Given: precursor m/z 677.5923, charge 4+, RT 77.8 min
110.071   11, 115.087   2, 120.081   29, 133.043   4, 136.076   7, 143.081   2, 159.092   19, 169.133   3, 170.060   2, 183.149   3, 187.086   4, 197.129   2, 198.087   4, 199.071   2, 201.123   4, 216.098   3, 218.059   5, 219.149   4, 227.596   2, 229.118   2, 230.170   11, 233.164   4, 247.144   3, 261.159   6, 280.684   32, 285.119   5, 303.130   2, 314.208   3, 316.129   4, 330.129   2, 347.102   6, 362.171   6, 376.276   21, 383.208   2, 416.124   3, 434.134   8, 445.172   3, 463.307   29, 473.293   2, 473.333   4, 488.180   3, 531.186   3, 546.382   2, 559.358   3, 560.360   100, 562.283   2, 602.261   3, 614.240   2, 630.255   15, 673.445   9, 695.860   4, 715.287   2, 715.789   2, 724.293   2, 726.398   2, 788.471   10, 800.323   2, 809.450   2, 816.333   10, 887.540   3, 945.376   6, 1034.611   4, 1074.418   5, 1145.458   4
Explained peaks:
m/z 376.276: y1
m/z 463.307: y2
m/z 560.360: y3
m/z 280.684: y3^2
m/z 673.445: y4
m/z 788.471: y5
m/z 887.540: y6
m/z 1034.611: y7
m/z 218.059: b2
m/z 347.102: b3
m/z 434.134: b4
m/z 531.186: b5
m/z 630.255: b6
m/z 816.333: b7
m/z 945.376: b8
m/z 1074.418: b9
m/z 1145.458: b10
m/z 416.124: b4-H2O
m/z 133.043: a1
m/z 602.261: a6
m/z 169.133: int PV-CO
m/z 197.129: int PV
m/z 198.087: int SQ-H2O
m/z 201.123: int SL
m/z 216.098: int SQ
m/z 219.149: int FV-CO
m/z 229.118: int DI
m/z 233.164: int LF-CO
m/z 247.144: int FV
m/z 261.159: int LF
m/z 285.119: int SQS-H2O
m/z 303.130: int SQS
m/z 314.208: int SLL
m/z 316.129: int WE
m/z 330.129: int EEA
m/z 362.171: int FVD
m/z 383.208: int PVW
m/z 445.172: int WEE
m/z 120.081: immonium F
m/z 159.092: immonium W
m/z 230.170: whole tag
Match: C[Carbamidomethyl]GESPVWEEASQSLLFVDIPSK[TMT6plex] 0.99
Molecular formula: C118[13C]4H188N27[15N]O39S
Monoisotopic mass: 2706.3414 Da
Explained intensity: 85%
Bonds covered: 16 of 21
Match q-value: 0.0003
From protein: Regucalcin (Rgn, Q64374)
Position in protein: 16-37
Organism: Mus musculus

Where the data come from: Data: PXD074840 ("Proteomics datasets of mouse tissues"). Sample from Mus musculus. Recorded for this sample: strain: C57BL/6N; sex: male and female mixed in TMT set. Protease: trypsin. How were the spectra acquired? On Orbitrap Exploris 240, using HCD.